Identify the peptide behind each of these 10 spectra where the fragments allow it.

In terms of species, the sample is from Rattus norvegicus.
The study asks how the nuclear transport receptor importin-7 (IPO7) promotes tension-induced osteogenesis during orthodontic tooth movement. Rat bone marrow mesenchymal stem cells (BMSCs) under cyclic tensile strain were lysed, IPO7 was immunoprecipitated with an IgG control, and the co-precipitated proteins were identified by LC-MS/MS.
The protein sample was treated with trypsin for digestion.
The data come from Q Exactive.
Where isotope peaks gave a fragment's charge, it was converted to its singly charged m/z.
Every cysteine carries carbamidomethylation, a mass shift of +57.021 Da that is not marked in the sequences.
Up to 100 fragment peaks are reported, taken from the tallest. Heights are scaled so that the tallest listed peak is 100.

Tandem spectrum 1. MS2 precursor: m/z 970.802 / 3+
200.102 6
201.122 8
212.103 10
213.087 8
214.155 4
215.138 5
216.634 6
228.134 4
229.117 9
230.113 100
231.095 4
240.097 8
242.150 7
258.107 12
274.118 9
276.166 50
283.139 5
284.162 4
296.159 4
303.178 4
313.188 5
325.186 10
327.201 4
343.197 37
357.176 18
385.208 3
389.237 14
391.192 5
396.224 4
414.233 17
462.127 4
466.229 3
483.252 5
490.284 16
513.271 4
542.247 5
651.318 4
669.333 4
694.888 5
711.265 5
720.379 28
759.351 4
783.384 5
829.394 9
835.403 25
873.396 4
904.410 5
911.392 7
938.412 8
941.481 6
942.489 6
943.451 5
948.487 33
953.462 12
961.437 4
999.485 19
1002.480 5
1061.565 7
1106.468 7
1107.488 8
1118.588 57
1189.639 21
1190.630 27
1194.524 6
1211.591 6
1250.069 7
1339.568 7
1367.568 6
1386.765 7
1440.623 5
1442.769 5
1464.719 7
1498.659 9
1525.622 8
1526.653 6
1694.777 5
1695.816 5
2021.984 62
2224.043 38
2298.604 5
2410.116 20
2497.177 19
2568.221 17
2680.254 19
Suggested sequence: TQLASWSDPTEETGPVAGILDTETLEK and a sodium ion in place of a proton (+21.982 Da), position not fixed by the fragments, probability 90%
Ion assignments: {"389.24": "y3", "490.28": "y4", "720.38": "y6", "835.40": "y7", "948.49": "y8", "1061.57": "y9", "1118.59": "y10", "1189.64": "y11", "1442.77": "y14", "2021.98": "y19", "2224.04": "y21", "2410.12": "y22", "2497.18": "y23", "2568.22": "y24", "230.11": "b2", "343.20": "b3", "414.23": "b4", "1367.57": "b12", "1525.62": "b14", "466.23": "y8-NH3²⁺", "1002.48": "y19-H2O²⁺", "212.10": "b2-H2O", "213.09": "b2-NH3", "325.19": "b3-H2O", "396.22": "b4-H2O", "483.25": "b5-H2O", "669.33": "b6-H2O", "1339.57": "a12", "201.12": "internal LD-CO", "214.16": "internal QL-CO", "215.14": "internal TL", "228.13": "internal VAG", "229.12": "internal LD", "231.10": "internal ET", "242.15": "internal QL", "274.12": "internal SW", "313.19": "internal QLA"}

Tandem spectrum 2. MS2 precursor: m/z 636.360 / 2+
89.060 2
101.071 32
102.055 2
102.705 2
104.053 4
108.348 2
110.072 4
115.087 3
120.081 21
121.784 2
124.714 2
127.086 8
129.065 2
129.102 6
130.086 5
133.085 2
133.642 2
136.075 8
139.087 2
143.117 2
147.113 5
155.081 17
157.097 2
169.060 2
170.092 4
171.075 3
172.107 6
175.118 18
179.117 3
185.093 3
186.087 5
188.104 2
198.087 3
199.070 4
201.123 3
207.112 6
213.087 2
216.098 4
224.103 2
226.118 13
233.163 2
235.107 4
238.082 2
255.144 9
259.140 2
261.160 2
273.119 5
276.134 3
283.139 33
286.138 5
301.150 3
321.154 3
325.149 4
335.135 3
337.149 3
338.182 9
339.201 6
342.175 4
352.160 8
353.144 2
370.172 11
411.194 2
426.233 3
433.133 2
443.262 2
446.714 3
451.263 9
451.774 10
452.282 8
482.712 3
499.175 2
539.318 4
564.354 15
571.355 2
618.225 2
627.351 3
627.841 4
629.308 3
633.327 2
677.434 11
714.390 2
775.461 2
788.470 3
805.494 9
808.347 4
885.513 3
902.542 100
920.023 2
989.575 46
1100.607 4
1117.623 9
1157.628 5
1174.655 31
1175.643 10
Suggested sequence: PGQSPQLLIYR, probability 99%
Ion assignments: {"175.12": "y1", "338.18": "y2", "451.26": "y3", "564.35": "y4", "677.43": "y5", "805.49": "y6", "902.54": "y7", "451.77": "y7²⁺", "989.58": "y8", "1117.62": "y9", "1174.66": "y10", "155.08": "b2", "283.14": "b3", "370.17": "b4", "321.15": "y2-NH3", "788.47": "y6-NH3", "885.51": "y7-NH3", "443.26": "y7-NH3²⁺", "1100.61": "y9-NH3", "1157.63": "y10-NH3", "352.16": "b4-H2O", "353.14": "b4-NH3", "127.09": "a2", "255.14": "a3", "342.18": "a4", "627.35": "prec-H2O²⁺", "627.84": "prec-NH3²⁺", "157.10": "internal SP-CO", "185.09": "internal SP", "186.09": "internal GQ", "188.10": "internal QS-CO", "198.09": "internal QS-H2O", "216.10": "internal QS", "226.12": "internal PQ", "273.12": "internal GQS", "339.20": "internal PQL", "426.23": "internal SPQL", "452.28": "internal PQLL", "101.07": "imm Q", "136.08": "imm Y"}

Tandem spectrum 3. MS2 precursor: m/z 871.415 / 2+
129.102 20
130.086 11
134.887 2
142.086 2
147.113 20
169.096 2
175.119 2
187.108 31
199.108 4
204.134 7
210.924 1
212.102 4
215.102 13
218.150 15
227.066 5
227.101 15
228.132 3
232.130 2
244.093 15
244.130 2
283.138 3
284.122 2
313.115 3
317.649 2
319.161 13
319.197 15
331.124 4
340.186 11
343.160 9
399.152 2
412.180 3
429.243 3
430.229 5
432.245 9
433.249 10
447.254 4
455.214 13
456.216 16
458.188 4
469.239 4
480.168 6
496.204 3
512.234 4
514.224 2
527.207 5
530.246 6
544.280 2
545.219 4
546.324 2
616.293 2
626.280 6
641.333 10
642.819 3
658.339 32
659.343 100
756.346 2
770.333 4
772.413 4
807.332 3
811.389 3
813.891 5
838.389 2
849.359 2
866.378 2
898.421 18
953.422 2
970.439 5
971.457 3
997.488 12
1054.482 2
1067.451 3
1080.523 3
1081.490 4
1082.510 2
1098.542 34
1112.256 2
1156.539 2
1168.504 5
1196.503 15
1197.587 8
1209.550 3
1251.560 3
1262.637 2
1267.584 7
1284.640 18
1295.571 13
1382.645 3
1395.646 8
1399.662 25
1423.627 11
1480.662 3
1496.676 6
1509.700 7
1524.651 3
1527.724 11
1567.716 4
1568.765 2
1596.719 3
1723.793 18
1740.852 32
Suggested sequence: DVQDSVTVSNEVQTAK plus a sodium ion in place of a proton (+21.982 Da), site not determined, probability 90%
Ion assignments: {"147.11": "y1", "218.15": "y2", "319.20": "y3", "447.25": "y4", "546.32": "y5", "811.39": "y7", "898.42": "y8", "997.49": "y9", "1098.54": "y10", "1284.64": "y12", "642.82": "y12²⁺", "1399.66": "y13", "1527.72": "y14", "813.89": "y15²⁺", "215.10": "b2", "343.16": "b3", "458.19": "b4", "545.22": "b5", "1196.50": "b11", "1295.57": "b12", "1423.63": "b13", "129.10": "y1-H2O", "130.09": "y1-NH3", "429.24": "y4-H2O", "430.23": "y4-NH3", "1080.52": "y10-H2O", "1382.65": "y13-NH3", "1509.70": "y14-H2O", "527.21": "b5-H2O", "626.28": "b6-H2O", "187.11": "a2", "1168.50": "a11", "228.13": "internal VQ", "244.09": "internal QD", "313.12": "internal QDS-H2O", "331.12": "internal QDS"}

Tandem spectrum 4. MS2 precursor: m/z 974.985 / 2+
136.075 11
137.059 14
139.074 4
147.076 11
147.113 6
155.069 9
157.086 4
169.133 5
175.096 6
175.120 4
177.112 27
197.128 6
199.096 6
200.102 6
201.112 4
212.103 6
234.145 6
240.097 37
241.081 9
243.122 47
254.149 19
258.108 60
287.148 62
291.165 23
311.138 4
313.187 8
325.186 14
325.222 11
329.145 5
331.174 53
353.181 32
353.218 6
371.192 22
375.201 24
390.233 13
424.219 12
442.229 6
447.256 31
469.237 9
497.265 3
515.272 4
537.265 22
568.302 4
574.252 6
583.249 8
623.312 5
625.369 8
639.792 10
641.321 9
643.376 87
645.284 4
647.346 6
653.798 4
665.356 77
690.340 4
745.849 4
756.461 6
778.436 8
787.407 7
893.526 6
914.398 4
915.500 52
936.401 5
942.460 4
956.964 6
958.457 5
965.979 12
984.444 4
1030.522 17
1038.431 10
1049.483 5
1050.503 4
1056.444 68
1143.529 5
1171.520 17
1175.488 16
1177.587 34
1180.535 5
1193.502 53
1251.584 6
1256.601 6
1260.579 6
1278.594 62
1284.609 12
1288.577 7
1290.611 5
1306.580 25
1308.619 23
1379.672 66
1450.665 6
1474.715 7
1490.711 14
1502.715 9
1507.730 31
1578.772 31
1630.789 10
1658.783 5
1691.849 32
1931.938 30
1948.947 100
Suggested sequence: EQLAQAMFDHIPVGVGSK, carrying a sodium ion in place of a proton (+21.982 Da) at an undetermined site, probability 90%
Ion assignments: {"147.11": "y1", "234.15": "y2", "291.17": "y3", "390.23": "y4", "447.26": "y5", "643.38": "y7", "756.46": "y8", "893.53": "y9", "1030.52": "y10", "1177.59": "y11", "1379.67": "y13", "690.34": "y13²⁺", "1507.73": "y14", "1578.77": "y15", "1691.85": "y16", "258.11": "b2", "371.19": "b3", "442.23": "b4", "641.32": "b6", "1056.44": "b9", "1193.50": "b10", "1306.58": "b11", "653.80": "b11²⁺", "1502.72": "b13", "1658.78": "b15", "625.37": "y7-H2O", "1290.61": "y12-H2O", "1490.71": "y14-NH3", "745.85": "y14-NH3²⁺", "240.10": "b2-H2O", "241.08": "b2-NH3", "353.18": "b3-H2O", "424.22": "b4-H2O", "623.31": "b6-H2O", "1038.43": "b9-H2O", "1175.49": "b10-H2O", "1288.58": "b11-H2O", "645.28": "b11-NH3²⁺", "1278.59": "a11", "1474.72": "a13", "1630.79": "a15", "965.98": "prec-H2O²⁺", "1948.95": "prec", "169.13": "internal PV-CO", "197.13": "internal PV", "200.10": "internal AQ", "254.15": "internal PVG", "313.19": "internal QLA", "353.22": "internal PVGV"}

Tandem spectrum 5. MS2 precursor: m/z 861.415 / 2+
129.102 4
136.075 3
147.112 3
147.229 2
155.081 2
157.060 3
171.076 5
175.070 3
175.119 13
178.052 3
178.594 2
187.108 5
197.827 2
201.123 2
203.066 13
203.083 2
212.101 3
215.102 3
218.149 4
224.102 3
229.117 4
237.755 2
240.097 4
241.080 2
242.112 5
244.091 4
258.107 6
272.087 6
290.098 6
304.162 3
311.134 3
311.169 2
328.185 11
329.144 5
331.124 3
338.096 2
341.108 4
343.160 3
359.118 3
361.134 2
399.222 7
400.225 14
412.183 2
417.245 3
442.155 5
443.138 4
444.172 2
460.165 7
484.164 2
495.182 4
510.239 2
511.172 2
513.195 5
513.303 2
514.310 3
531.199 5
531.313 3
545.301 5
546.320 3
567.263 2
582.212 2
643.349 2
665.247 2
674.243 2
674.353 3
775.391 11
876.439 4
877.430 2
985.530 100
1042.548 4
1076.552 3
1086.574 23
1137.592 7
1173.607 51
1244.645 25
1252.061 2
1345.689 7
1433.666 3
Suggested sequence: SDSSTASTPITEQIER, probability 99%
Ion assignments: {"175.12": "y1", "304.16": "y2", "417.25": "y3", "545.30": "y4", "674.35": "y5", "775.39": "y6", "985.53": "y8", "1086.57": "y9", "1173.61": "y10", "1244.65": "y11", "1345.69": "y12", "203.07": "b2", "290.10": "b3", "272.09": "b3-H2O", "359.12": "b4-H2O", "460.17": "b5-H2O", "531.20": "b6-H2O", "175.07": "a2", "240.10": "internal EQ-H2O", "258.11": "internal EQ", "399.22": "internal STPI"}

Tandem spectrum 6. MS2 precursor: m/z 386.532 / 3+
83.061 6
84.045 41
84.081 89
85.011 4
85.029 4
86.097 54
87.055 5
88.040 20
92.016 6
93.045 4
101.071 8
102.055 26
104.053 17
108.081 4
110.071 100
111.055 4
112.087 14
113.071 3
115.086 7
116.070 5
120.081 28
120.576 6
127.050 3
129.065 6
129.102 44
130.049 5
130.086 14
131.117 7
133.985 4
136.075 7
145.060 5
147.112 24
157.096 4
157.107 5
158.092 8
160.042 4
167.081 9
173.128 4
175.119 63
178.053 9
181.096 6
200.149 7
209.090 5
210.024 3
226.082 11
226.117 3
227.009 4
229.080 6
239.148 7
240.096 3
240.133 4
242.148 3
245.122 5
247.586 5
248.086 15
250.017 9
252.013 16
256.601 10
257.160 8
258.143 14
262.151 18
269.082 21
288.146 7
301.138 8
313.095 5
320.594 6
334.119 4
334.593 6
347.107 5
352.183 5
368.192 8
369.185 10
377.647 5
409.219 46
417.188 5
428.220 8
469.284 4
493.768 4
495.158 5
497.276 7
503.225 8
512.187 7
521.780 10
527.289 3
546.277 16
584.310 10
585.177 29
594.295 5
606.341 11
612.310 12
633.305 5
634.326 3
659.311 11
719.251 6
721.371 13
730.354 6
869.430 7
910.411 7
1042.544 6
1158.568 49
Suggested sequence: N[Deamidated]GVRPSHFSR, probability 90%
Ion assignments: {"175.12": "y1", "262.15": "y2", "409.22": "y3", "546.28": "y4", "633.31": "y5", "730.35": "y6", "1042.54": "y9", "521.78": "y9²⁺", "428.22": "b4", "612.31": "b6", "157.11": "y1-H2O", "158.09": "y1-NH3", "245.12": "y2-NH3", "869.43": "y7-NH3", "594.30": "b6-H2O", "88.04": "a1", "145.06": "a2", "584.31": "a6", "110.07": "imm H", "112.09": "imm R-NH3", "120.08": "imm F"}

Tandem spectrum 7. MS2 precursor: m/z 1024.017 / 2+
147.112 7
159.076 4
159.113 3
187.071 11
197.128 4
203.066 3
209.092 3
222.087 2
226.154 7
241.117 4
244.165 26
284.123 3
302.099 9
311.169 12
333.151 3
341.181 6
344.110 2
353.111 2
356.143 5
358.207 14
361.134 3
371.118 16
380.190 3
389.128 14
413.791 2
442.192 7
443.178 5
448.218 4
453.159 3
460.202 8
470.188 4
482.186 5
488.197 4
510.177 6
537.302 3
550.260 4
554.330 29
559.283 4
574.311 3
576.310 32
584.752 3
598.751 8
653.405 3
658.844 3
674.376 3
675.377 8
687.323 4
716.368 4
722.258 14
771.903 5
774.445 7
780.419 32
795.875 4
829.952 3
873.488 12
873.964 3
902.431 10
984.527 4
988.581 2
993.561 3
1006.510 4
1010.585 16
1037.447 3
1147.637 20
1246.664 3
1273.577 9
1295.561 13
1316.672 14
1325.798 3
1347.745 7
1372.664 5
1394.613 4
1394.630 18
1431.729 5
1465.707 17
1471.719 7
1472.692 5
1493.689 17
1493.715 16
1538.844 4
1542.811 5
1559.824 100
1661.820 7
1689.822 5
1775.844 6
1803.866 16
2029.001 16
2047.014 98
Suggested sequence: unidentified

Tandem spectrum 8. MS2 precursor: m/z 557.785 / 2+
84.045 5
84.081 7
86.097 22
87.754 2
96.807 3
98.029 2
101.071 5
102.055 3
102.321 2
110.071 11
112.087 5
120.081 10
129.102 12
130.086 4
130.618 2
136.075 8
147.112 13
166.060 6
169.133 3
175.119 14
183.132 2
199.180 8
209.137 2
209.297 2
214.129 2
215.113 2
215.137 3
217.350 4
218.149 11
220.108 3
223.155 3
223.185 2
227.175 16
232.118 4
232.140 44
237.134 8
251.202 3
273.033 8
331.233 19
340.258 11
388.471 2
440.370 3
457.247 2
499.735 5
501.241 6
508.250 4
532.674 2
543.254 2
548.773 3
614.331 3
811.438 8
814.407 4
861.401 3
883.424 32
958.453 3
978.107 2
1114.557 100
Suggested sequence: VHIEIGPDGR, carrying a sodium ion in place of a proton (+21.982 Da) at an undetermined site, probability 90%
Ion assignments: {"175.12": "y1", "232.14": "y2", "508.25": "y9²⁺", "237.13": "b2", "501.24": "b4", "614.33": "b5", "883.42": "b8", "214.13": "y2-H2O", "215.11": "y2-NH3", "861.40": "y8-NH3", "499.74": "y9-NH3²⁺", "209.14": "a2", "548.77": "prec-H2O²⁺", "1114.56": "prec", "86.10": "imm L/I", "110.07": "imm H", "112.09": "imm R-NH3"}

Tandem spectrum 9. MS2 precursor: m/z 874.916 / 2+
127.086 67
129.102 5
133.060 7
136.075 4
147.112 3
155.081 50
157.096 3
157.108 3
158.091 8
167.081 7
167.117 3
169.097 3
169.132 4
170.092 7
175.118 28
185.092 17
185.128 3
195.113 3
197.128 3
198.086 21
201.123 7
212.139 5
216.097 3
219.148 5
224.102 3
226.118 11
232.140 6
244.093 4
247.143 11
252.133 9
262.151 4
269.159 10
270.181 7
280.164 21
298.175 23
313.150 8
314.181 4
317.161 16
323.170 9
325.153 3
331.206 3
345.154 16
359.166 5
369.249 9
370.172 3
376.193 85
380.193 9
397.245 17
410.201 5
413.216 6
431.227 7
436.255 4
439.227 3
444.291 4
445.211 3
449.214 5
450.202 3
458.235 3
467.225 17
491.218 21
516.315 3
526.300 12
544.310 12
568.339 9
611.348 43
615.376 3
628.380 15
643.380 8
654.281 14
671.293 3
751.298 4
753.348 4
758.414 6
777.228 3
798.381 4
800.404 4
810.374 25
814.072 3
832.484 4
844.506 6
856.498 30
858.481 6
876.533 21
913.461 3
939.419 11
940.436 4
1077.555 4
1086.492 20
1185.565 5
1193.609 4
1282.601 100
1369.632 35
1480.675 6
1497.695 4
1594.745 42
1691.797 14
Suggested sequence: GPPQSPVFEGVYN[Deamidated]NSR, probability 99%
Ion assignments: {"175.12": "y1", "262.15": "y2", "376.19": "y3", "491.22": "y4", "654.28": "y5", "753.35": "y6", "810.37": "y7", "939.42": "y8", "1086.49": "y9", "1185.57": "y10", "1282.60": "y11", "1369.63": "y12", "1497.70": "y13", "1594.75": "y14", "1691.80": "y15", "155.08": "b2", "252.13": "b3", "380.19": "b4", "467.23": "b5", "157.11": "y1-H2O", "158.09": "y1-NH3", "359.17": "y3-NH3", "1480.68": "y13-NH3", "449.21": "b5-H2O", "450.20": "b5-NH3", "127.09": "a2", "439.23": "a5", "129.10": "internal GV-CO", "157.10": "internal GV", "167.08": "internal SP-H2O", "167.12": "internal PP-CO", "169.13": "internal PV-CO", "185.09": "internal SP", "195.11": "internal PP", "197.13": "internal PV", "198.09": "internal QS-H2O", "216.10": "internal QS", "219.15": "internal VF-CO", "226.12": "internal PQ", "247.14": "internal VF", "313.15": "internal PQS", "323.17": "internal PPQ", "410.20": "internal PPQS", "431.23": "internal SPVF", "136.08": "imm Y"}

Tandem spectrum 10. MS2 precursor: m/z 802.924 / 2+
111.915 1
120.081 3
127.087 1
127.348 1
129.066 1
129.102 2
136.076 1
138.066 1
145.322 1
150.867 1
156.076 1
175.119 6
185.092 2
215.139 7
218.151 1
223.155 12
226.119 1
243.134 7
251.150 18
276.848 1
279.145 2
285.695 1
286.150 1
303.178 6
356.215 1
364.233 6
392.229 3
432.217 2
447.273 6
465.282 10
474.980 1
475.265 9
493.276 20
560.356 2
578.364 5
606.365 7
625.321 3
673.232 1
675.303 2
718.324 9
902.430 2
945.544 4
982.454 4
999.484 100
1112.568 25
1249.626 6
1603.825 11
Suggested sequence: EILHLPNLNEEQR, probability 99%
Ion assignments: {"175.12": "y1", "303.18": "y2", "432.22": "y3", "675.30": "y5", "902.43": "y7", "999.48": "y8", "1112.57": "y9", "1249.63": "y10", "625.32": "y10²⁺", "243.13": "b2", "356.22": "b3", "493.28": "b4", "606.37": "b5", "286.15": "y2-NH3", "982.45": "y8-NH3", "475.27": "b4-H2O", "215.14": "a2", "465.28": "a4", "578.36": "a5", "223.16": "internal LH-CO", "251.15": "internal LH", "364.23": "internal ILH"}